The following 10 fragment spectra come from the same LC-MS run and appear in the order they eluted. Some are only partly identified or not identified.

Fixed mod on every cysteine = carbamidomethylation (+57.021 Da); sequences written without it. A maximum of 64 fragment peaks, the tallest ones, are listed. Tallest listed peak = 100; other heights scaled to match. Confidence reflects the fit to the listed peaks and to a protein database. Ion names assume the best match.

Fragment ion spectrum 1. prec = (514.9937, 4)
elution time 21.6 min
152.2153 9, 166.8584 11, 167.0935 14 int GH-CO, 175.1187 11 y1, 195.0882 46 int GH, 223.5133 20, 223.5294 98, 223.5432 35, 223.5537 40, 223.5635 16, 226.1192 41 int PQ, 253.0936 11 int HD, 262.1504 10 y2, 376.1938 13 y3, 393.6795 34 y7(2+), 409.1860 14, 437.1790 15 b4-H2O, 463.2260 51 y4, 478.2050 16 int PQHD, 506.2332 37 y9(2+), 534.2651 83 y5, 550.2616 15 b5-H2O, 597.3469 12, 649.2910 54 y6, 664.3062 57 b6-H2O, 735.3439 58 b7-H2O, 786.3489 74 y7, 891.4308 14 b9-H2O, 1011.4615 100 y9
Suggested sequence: ESTHLNAVGHPQHDASNSR
How sure: 0.90
Mods: none; Chemical formula: C83H129N31O31; Monoisotopic mass: 2055.9471 Da; Observed mass: 2055.946 Da; Residues whose order the peaks leave open: E1-H10, P11-Q12

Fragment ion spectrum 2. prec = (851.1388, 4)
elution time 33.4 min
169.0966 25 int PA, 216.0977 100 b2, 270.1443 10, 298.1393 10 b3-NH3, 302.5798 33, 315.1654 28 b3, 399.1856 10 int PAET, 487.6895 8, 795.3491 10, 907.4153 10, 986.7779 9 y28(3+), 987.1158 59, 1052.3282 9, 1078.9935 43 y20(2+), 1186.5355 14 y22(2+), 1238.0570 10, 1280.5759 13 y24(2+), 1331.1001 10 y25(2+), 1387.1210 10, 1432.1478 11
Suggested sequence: TNVEPAETSTSQGSAENEENKEDESAAAPPRR
How sure: 0.60
Not ruled out: something else (0.40)
Observed mass: 3400.526 Da

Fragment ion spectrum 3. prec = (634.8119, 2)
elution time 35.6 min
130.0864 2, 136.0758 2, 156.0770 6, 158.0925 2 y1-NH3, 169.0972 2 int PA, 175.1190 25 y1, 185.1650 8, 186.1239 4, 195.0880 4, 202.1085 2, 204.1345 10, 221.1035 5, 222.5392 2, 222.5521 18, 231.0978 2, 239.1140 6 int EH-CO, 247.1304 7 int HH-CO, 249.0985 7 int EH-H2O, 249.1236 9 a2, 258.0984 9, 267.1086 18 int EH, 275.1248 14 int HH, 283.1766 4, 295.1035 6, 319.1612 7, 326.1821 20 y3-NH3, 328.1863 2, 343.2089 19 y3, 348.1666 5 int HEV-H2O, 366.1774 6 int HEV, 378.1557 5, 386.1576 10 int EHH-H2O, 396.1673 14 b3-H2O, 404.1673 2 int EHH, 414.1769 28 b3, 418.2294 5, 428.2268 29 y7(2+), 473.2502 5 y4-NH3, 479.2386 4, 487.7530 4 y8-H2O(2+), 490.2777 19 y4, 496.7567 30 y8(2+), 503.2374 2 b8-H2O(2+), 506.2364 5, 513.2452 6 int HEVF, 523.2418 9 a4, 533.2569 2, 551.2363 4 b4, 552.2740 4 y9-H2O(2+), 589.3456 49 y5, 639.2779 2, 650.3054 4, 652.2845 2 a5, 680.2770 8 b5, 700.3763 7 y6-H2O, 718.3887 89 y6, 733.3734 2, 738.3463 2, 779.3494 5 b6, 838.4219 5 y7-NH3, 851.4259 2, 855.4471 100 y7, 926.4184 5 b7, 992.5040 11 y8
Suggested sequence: FEHHEVFPAR
How sure: 0.99
Mods: none; Chemical formula: C59H81N17O15; Monoisotopic mass: 1267.6098 Da; Observed mass: 1267.609 Da; Residues whose order the peaks leave open: F1-E2, P8-A9

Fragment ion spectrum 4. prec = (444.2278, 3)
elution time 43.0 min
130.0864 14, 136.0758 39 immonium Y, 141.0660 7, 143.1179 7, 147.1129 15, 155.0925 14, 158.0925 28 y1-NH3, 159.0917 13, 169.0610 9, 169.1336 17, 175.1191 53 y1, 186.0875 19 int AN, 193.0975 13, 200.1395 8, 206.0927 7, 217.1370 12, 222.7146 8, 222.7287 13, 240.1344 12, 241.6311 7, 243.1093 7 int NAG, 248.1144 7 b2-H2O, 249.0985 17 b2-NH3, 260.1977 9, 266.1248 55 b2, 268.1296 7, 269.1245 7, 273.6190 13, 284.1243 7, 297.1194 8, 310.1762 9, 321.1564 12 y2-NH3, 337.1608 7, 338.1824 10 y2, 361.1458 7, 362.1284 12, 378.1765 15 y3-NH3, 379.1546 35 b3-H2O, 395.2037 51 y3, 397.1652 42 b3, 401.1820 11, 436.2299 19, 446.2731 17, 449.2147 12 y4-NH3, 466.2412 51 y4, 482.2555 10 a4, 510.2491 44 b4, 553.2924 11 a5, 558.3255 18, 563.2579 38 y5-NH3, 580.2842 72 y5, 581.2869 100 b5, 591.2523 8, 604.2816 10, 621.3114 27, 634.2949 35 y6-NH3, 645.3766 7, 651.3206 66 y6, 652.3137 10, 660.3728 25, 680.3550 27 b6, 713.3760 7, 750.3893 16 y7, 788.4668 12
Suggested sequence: HQMIAVANAGYR
How sure: 0.99
Mods: none; Chemical formula: C57H91N19O16S; Monoisotopic mass: 1329.6612 Da; Observed mass: 1329.662 Da; Residues whose order the peaks leave open: H1-Q2

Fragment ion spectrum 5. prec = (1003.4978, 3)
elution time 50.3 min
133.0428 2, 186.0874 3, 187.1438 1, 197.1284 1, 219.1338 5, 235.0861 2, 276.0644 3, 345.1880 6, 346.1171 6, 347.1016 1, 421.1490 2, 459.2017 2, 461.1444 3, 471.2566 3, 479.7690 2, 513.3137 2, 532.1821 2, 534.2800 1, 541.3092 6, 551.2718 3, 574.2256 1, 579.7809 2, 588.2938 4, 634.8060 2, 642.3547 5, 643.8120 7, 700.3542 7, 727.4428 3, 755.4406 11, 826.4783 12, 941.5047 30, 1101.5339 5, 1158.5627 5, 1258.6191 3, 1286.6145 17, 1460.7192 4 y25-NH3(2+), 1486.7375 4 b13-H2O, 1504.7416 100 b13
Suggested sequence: AEKVMRPSTSNRFNHATVYSLDNGWK
How sure: 0.60
Not ruled out: something else (0.40)
Observed mass: 3007.472 Da

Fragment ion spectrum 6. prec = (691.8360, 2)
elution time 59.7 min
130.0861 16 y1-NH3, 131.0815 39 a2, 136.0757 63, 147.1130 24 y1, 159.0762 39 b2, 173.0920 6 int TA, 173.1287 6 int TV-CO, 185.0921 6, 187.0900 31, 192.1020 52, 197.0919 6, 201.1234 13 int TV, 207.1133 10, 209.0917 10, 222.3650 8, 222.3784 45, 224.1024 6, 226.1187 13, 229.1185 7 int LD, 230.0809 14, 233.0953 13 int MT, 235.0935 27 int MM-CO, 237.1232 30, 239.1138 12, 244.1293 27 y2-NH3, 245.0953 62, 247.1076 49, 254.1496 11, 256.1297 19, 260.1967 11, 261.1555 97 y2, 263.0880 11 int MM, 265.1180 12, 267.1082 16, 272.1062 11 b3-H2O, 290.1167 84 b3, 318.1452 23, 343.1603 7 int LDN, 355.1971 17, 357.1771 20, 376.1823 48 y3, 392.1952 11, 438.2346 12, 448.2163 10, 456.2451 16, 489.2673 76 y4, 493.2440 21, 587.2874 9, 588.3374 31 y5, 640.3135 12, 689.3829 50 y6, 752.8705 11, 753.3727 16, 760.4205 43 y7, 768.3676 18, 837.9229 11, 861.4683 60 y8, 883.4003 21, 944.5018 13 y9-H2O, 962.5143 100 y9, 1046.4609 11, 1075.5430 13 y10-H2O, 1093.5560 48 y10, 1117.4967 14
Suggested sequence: SAMMTTATVLDNK
How sure: 0.99
Mods: none; Chemical formula: C56H99N15O21S2; Monoisotopic mass: 1381.6581 Da; Observed mass: 1381.657 Da; Residues whose order the peaks leave open: S1-A2

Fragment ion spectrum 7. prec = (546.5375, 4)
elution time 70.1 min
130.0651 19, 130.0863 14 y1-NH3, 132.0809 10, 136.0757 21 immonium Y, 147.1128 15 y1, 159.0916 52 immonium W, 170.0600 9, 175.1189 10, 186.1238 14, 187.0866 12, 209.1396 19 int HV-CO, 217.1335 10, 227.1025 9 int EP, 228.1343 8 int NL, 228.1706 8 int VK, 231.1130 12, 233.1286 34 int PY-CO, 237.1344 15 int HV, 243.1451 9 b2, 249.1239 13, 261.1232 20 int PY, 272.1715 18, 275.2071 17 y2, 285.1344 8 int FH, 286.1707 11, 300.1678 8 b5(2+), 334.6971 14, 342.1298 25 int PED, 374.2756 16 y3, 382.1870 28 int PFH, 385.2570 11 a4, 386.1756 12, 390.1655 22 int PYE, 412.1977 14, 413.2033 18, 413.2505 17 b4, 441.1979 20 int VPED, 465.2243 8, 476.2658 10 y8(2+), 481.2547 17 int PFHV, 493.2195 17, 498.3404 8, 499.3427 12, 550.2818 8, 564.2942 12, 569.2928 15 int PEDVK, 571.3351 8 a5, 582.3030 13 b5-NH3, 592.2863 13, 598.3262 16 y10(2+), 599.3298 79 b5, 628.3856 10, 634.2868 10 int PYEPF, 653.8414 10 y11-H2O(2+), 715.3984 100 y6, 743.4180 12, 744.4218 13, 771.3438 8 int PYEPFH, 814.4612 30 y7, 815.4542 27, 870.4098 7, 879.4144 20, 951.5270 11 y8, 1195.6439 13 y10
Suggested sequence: KNLGWPYEPFHVPEDVKK
How sure: 0.99
Mods: none; Chemical formula: C104H151N25O27; Monoisotopic mass: 2182.1211 Da; Observed mass: 2182.121 Da; Residues whose order the peaks leave open: K1-N2, L3-G4, P6-E8, P9-F10, P13-D15

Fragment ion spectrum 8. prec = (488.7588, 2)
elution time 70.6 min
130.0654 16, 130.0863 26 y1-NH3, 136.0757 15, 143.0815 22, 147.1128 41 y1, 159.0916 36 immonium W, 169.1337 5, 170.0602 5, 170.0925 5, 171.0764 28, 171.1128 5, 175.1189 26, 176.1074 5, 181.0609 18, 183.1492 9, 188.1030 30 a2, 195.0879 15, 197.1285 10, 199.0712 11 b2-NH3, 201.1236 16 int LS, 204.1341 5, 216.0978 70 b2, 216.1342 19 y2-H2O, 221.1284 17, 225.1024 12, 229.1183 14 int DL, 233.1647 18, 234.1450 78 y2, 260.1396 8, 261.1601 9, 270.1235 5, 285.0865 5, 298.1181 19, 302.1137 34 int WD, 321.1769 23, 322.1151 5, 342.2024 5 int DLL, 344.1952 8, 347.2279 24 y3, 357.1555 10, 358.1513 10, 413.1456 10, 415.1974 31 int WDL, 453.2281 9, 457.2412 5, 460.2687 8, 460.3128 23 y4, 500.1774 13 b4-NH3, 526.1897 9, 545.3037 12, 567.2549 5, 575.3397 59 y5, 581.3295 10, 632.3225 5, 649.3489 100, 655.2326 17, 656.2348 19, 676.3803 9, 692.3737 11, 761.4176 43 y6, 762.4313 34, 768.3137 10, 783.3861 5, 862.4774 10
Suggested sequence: NTWDLLSK
How sure: 0.99
Mods: none; Chemical formula: C44H69N11O14; Monoisotopic mass: 975.5025 Da; Observed mass: 975.503 Da; Residues whose order the peaks leave open: N1-T2
Looks chimeric with: SDHGEELLFLSSK (3+, m/z 487.91): y3 (321.1769); b5 (526.1897); y5 (581.3295); b6 (655.2326); b7 (768.3137)

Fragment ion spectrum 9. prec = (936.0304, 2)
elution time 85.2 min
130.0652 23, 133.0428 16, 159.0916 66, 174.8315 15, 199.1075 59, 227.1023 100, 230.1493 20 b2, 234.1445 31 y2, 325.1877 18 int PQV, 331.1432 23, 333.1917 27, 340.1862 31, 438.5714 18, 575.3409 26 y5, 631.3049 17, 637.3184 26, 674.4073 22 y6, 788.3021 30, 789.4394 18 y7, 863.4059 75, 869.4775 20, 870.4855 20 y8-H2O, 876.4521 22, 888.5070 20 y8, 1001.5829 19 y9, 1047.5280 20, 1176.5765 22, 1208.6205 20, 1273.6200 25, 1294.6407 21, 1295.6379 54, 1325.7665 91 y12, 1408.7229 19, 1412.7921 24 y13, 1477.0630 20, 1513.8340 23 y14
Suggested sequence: TKQTSPQVIVDVLDISK
How sure: 0.99
Mods: none; Chemical formula: C82H143N21O28; Monoisotopic mass: 1870.0411 Da; Observed mass: 1870.046 Da; Residues whose order the peaks leave open: T1-K2, P6-V8, L13-I15, S16-K17

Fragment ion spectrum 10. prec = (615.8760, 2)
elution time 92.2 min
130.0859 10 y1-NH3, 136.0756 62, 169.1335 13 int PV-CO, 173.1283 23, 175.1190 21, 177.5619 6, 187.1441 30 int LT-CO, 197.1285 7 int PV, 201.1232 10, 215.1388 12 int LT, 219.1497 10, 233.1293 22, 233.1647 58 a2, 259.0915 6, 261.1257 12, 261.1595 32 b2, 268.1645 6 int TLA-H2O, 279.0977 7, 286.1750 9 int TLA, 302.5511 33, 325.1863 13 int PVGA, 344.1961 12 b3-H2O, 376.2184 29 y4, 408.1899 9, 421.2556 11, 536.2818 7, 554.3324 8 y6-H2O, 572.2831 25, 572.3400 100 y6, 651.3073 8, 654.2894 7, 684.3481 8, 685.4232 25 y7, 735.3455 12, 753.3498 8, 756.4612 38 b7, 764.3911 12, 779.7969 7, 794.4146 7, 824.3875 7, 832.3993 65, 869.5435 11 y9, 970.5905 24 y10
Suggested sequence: FLTLALPVGATK
How sure: 0.99
Mods: none; Chemical formula: C59H99N13O15; Monoisotopic mass: 1229.7384 Da; Observed mass: 1229.737 Da; Residues whose order the peaks leave open: F1-L2, L4-A5, G9-K12

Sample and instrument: Sample organism: Cajanus cajan. Proteins were subjected to digestion with trypsin. Mass spectrometer: Q Exactive HF.